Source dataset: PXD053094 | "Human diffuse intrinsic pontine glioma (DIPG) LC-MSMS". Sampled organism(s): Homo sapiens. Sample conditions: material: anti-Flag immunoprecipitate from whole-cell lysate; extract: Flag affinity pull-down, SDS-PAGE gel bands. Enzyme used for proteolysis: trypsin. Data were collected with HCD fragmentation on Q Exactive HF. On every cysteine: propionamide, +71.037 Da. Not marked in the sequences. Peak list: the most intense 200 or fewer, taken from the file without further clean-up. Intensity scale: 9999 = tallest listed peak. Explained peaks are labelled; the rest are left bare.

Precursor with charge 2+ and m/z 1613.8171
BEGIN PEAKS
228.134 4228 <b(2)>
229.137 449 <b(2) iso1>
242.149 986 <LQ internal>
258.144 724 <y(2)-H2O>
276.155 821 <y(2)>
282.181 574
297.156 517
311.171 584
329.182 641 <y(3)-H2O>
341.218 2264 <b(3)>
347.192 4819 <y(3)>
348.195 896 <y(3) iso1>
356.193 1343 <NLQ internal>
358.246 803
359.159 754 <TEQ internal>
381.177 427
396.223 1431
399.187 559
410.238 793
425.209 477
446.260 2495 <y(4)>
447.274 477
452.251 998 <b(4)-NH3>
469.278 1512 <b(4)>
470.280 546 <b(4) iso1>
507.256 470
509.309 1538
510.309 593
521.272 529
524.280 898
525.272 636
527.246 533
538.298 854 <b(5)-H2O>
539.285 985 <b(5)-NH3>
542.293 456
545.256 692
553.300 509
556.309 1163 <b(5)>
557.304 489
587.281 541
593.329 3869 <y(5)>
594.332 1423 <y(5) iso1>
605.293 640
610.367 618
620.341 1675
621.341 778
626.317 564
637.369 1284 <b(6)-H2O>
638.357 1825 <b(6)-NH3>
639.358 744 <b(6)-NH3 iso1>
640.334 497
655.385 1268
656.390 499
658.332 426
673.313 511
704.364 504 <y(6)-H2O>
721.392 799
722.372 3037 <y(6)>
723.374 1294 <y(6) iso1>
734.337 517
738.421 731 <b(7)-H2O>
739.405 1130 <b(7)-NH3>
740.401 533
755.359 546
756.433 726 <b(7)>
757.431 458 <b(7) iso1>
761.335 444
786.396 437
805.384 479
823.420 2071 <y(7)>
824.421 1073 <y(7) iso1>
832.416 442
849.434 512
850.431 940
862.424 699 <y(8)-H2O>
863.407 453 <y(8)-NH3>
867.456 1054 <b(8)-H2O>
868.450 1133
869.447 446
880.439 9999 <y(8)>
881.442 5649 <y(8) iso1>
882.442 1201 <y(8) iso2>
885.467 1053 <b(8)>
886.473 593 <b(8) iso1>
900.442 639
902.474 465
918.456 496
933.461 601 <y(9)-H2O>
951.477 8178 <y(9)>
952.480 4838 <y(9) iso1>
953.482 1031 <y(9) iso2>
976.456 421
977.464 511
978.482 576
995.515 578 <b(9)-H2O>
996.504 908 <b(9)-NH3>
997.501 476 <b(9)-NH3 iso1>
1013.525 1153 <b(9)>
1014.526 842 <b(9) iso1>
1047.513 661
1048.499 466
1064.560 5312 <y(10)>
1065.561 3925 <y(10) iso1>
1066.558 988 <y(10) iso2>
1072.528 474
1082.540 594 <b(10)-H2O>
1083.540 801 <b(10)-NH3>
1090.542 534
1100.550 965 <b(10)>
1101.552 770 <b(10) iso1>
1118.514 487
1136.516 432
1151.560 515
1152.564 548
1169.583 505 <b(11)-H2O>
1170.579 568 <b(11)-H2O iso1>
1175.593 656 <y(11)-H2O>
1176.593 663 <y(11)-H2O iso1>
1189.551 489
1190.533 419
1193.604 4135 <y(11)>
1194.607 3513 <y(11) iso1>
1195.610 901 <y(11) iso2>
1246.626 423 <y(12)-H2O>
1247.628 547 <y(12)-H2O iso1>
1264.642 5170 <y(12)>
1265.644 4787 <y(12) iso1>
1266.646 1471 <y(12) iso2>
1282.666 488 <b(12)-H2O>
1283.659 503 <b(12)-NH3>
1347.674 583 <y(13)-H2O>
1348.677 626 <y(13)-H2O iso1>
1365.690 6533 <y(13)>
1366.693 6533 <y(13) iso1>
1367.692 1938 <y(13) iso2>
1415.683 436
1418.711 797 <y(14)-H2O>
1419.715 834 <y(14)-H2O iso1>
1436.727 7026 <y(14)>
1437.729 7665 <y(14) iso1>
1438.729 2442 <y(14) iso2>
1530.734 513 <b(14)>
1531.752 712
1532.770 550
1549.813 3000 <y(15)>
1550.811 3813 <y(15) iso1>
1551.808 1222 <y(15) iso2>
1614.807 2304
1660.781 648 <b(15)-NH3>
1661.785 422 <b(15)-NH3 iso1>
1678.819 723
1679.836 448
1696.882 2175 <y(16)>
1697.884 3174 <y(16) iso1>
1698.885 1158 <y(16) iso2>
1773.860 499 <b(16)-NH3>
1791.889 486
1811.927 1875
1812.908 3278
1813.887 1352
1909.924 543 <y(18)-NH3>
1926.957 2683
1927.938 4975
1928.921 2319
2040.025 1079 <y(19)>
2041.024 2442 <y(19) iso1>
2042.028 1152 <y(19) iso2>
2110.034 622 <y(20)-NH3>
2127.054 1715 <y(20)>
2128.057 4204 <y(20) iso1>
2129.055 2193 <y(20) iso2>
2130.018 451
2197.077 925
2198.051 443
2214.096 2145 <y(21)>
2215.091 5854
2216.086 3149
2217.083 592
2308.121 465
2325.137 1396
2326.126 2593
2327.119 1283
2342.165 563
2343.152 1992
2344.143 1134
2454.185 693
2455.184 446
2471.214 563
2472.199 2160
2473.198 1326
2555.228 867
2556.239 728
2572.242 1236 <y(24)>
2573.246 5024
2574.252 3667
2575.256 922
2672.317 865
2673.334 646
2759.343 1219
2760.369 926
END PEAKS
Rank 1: LNLQSVTEQSSLDDFLATAELAGTEFVAEK
Est. probability: 0.99
PTMs: none; Formula: C141H224N34O52; Precursor mass error: +8.3 ppm; Bonds covered: 25 of 29; Source protein: Large subunit GTPase 1 homolog (LSG1, Q9H089); Location: 48-77; Observed mass: 3225.620 Da